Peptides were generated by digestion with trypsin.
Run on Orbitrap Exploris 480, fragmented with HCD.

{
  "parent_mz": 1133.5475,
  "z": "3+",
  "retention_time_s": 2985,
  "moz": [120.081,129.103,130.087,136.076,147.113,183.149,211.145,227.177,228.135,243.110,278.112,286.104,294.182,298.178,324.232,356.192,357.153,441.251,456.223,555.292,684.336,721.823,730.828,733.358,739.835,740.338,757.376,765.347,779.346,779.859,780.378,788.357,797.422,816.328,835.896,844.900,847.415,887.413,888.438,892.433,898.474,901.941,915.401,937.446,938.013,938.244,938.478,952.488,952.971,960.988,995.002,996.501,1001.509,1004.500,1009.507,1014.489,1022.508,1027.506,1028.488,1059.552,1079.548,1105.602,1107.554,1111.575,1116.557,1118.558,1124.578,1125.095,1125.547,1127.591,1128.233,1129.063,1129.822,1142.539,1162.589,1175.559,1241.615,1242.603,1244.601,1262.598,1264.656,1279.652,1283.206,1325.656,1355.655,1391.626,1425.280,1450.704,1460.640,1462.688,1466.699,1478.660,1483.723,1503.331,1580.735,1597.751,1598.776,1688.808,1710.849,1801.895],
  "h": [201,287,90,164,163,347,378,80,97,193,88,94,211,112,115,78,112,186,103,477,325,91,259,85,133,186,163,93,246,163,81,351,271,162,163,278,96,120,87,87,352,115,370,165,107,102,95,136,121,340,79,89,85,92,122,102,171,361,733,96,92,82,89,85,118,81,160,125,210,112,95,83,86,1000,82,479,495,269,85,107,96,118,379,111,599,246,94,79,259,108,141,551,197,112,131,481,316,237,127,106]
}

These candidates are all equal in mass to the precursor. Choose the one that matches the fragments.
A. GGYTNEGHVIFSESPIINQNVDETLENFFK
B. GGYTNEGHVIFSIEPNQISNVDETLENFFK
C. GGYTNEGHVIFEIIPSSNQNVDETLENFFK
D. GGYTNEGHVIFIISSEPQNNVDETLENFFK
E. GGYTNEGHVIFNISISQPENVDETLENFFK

Result: A, GGYTNEGHVIFSESPIINQNVDETLENFFK.

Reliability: high
Assignments: 1142.539 -> y9+; 1028.488 -> b10+; 1355.655 -> y11+; 1478.660 -> b14+; 1241.615 -> y10+; 1597.751 -> y13+; 1175.559 -> b11+; 555.292 -> y4+; 211.145 -> internal-PI; 915.401 -> b9+; 1027.506 -> y8+; 898.474 -> y7+; 788.357 -> b15++; 183.149 -> internal-PI-CO; 960.988 -> y16++; 684.336 -> y5+; 129.103 -> y1-H2O+; 844.900 -> b16++; 797.422 -> y6+; 1242.603 -> y21++; 730.828 -> b14-H2O++; 1460.640 -> b14-H2O+; 779.346 -> b15-H2O++; 1391.626 -> b13+; 1688.808 -> b16+; 294.182 -> y2+; 120.081 -> immonium F; 1483.723 -> y12+; 243.110 -> internal-NQ; 441.251 -> y3+; 740.338 -> b14++ M+1; 1022.508 -> b19++; 136.076 -> immonium Y; 147.113 -> y1+; 779.859 -> b15-NH3++; 835.896 -> b16-H2O++; 816.328 -> b8+; 1466.699 -> y12-NH3+; 952.488 -> y16-NH3++; 739.835 -> b14++; 1580.735 -> y13-NH3+; 1710.849 -> y14+; 1009.507 -> y8-H2O+; 324.232 -> internal-PII; 357.153 -> internal-NQN; 298.178 -> internal-SPI; 1262.598 -> b12+; 1801.895 -> b17+; 456.223 -> internal-NQNV; 228.135 -> internal-IN; 847.415 -> y14-NH3++; 1004.500 -> y17++; 130.087 -> y1-NH3+; 278.112 -> b3+; 892.433 -> b17-H2O++; 733.358 -> y12-H2O++; 1129.063 -> b21++; 780.378 -> y6-NH3+; 227.177 -> internal-II; 356.192 -> internal-INQ